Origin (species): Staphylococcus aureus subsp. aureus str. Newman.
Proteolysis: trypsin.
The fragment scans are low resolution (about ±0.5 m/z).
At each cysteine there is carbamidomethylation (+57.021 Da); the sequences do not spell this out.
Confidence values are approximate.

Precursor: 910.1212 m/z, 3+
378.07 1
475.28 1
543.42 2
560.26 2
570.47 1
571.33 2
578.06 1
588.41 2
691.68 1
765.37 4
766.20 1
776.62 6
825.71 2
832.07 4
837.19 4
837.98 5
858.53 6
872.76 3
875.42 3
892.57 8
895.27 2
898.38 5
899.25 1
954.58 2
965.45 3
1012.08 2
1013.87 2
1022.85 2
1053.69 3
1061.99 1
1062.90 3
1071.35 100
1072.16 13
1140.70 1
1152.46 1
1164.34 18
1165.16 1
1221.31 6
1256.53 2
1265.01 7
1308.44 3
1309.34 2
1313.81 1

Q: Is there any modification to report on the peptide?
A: No, none.

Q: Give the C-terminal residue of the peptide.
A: K (lysine).

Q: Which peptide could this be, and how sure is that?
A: ISSNWPDNVSVFSNKVETYEAITK
Reliability: almost certain

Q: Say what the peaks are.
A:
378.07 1 ?
475.28 1 ?
543.42 2 y5-H2O
560.26 2 ?
570.47 1 ?
571.33 2 ?
578.06 1 ?
588.41 2 ?
691.68 1 ?
765.37 4 ?
766.20 1 ?
776.62 6 y20³⁺
825.71 2 y7
832.07 4 ?
837.19 4 ?
837.98 5 ?
858.53 6 y15²⁺
872.76 3 y23³⁺
875.42 3 ?
892.57 8 ?
895.27 2 ?
898.38 5 ?
899.25 1 ?
954.58 2 y8
965.45 3 y17²⁺
1012.08 2 ?
1013.87 2 ?
1022.85 2 ?
1053.69 3 y9
1061.99 1 ?
1062.90 3 ?
1071.35 100 y19²⁺
1072.16 13 ?
1140.70 1 ?
1152.46 1 ?
1164.34 18 y20²⁺
1165.16 1 ?
1221.31 6 y21²⁺
1256.53 2 ?
1265.01 7 y22²⁺
1308.44 3 y23²⁺
1309.34 2 ?
1313.81 1 ?

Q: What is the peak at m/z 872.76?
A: The m/z 872.76 peak is y23³⁺, meaning the last 23 residues (SSNWPDNVSVFSNKVETYEAITK), charge 3+.

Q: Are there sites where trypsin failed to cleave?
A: 1 found, after K15.

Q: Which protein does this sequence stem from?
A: Uncharacterized protein (NWMN_1736, A0A0H3K974), residues 101 to 124.

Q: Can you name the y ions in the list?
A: y7, y8, y9, y15, y17, y19, y20, y21, y22 and y23.